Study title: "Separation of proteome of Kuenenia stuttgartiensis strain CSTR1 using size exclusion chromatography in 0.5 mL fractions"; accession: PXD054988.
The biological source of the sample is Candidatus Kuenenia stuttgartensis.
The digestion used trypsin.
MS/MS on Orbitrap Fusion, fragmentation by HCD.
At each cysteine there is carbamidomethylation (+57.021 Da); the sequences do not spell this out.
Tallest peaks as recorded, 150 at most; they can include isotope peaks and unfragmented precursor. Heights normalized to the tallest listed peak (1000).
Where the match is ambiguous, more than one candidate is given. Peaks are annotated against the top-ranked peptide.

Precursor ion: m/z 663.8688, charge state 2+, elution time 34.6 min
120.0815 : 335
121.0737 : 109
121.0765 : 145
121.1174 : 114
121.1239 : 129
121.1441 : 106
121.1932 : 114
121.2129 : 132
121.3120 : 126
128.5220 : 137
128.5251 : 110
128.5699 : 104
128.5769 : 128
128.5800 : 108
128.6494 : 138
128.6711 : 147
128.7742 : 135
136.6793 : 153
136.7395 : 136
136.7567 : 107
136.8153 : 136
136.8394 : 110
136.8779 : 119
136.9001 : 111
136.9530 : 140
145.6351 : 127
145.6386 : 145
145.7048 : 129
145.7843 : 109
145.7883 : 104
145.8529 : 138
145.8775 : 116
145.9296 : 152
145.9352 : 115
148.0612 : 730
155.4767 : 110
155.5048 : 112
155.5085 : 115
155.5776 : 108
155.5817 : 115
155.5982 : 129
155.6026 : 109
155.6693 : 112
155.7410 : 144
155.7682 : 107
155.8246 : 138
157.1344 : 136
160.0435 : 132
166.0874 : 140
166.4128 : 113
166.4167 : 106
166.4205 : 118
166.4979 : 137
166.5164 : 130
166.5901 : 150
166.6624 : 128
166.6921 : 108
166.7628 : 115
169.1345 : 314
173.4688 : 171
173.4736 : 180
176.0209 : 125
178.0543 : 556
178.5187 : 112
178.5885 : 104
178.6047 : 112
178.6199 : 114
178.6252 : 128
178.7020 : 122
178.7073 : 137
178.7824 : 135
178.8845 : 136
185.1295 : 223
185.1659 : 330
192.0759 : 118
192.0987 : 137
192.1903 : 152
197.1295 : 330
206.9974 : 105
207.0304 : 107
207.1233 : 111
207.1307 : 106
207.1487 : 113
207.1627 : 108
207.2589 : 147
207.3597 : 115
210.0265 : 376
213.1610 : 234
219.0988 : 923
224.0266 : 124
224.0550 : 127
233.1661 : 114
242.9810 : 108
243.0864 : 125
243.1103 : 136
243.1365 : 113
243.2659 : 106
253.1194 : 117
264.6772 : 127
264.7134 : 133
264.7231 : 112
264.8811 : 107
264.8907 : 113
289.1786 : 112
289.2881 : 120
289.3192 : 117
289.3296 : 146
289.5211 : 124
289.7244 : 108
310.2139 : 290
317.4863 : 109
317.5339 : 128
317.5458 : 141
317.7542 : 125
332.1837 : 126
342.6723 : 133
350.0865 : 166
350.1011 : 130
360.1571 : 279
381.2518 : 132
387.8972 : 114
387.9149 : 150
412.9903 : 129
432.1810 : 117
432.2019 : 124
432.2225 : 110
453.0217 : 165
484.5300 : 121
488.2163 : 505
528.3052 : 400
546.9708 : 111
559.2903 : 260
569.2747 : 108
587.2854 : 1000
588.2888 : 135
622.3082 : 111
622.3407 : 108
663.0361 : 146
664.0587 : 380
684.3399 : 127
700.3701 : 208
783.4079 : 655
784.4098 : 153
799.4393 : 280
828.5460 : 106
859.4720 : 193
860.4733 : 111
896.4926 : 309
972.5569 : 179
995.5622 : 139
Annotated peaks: 148.0612 y1 +E; 219.0988 y2 +A; 332.1837 y3 +L; 528.3052 y5 +PV; 213.1610 b2 +LV; 310.2139 b3 +P; 700.3701 b6 +FDQ; 799.4393 b7 +V; 896.4926 b8 +P; 995.5622 b9 +V; 185.1659 a2; 360.1571 int(PFD); 381.2518 int(PVLA); 488.2163 int(PFDQ); 587.2854 int(PFDQV); 684.3399 int(PFDQVP); 120.0815 immonium F; 588.2888 int(PFDQV) isotope
Best candidate: LVPFDQVPVLAE
Probability: 0.99
Other candidates: nothing close
PTMs: none
Monoisotopic mass: 1325.7231 Da
Explained intensity: 26%
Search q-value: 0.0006
Precursor neutral mass: 1325.723 Da
Residues whose order the peaks leave open: L1-V2, F4-Q6